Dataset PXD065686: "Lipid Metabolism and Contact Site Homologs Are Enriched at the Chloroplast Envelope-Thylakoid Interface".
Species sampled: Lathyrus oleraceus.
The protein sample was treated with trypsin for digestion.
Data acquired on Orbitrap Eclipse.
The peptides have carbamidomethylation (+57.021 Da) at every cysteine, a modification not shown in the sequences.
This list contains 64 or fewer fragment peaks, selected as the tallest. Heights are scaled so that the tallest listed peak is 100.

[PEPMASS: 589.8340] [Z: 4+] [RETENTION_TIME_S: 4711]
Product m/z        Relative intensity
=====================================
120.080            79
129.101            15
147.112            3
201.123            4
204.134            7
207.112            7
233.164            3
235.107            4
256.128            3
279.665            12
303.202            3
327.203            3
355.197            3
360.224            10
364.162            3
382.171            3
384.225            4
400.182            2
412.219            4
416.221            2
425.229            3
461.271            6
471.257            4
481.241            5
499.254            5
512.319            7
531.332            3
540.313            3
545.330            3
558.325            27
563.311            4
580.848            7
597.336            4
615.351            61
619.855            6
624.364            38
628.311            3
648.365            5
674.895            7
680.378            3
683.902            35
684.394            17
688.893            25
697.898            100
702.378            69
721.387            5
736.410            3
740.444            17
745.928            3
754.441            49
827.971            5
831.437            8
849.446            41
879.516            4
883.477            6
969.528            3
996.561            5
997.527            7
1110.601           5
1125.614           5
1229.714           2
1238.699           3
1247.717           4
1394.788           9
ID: VGLKNPNRPIASFIFSGPTGVGK
Assignment confidence: almost certain, 99%
Calculated mass: 2355.3063 Da | Mass error: +0.3 ppm | Matched intensity: 78% | Cleavages seen: 15 of 22 | Neutral mass: 2355.307 Da
Assigned peaks: y1 = 147.11 | y2 = 204.13 | y3 = 303.20 | y4 = 360.22 | y5 = 461.27 | y6 = 558.33 | y6++ = 279.67 | y7 = 615.35 | y8 = 702.38 | y9 = 849.45 | y9++ = 425.23 | b5 = 512.32 | b8 = 879.52 | b10++ = 545.33 | b11++ = 580.85 | b12 = 1247.72 | b12++ = 624.36 | b13 = 1394.79 | b13++ = 697.90 | b14++ = 754.44 | b15++ = 827.97 | y6-H2O = 540.31 | y7-H2O = 597.34 | y9-H2O = 831.44 | y9-H2O++ = 416.22 | b12-H2O = 1229.71 | b13-H2O++ = 688.89 | b14-NH3++ = 745.93 | a2 = 129.10 | internal SF-CO = 207.11 | internal SF = 235.11 | internal GPT = 256.13 | internal PTGV = 355.20 | internal PTGVG = 412.22 | imm(F) = 120.08